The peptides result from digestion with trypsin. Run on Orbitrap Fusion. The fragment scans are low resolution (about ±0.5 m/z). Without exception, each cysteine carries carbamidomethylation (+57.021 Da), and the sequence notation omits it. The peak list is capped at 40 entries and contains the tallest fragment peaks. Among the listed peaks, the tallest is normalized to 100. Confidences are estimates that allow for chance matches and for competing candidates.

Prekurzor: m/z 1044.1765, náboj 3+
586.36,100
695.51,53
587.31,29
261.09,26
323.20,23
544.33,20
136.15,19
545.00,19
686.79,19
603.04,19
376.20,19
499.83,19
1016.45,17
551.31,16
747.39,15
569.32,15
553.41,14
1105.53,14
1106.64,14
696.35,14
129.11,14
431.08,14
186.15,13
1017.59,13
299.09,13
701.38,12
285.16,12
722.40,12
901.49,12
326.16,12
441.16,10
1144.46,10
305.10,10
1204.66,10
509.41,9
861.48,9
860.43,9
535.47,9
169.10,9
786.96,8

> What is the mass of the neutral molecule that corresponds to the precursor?
The calculation (m/z − 1.00728) × 3 returns 3129.508 Da.

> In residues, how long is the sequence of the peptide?
29 residues.

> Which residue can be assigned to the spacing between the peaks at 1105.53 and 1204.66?
The interval measures 99.13 and matches valine (V), residue mass 99.07.

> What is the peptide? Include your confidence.
NAHPMPVLSSAVNALSAYYQDSLDPLDNK
ID confidence: confident

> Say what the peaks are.
y1-H2O 129.11
immonium Y 136.15
b2-NH3 169.10
b2 186.15
y2 261.09
b3-H2O 305.10
b3 323.20
y3 376.20
b5 551.31
b11²⁺ 553.41
y5-NH3 569.32
y5 586.36
y5 13C 587.31
b12²⁺ 603.04
b14²⁺ 695.51
y6 701.38
b7 747.39
b8 860.43
y8 901.49
y9 1016.45
y9 13C 1017.59
b11 1105.53
y10 1144.46
b12 1204.66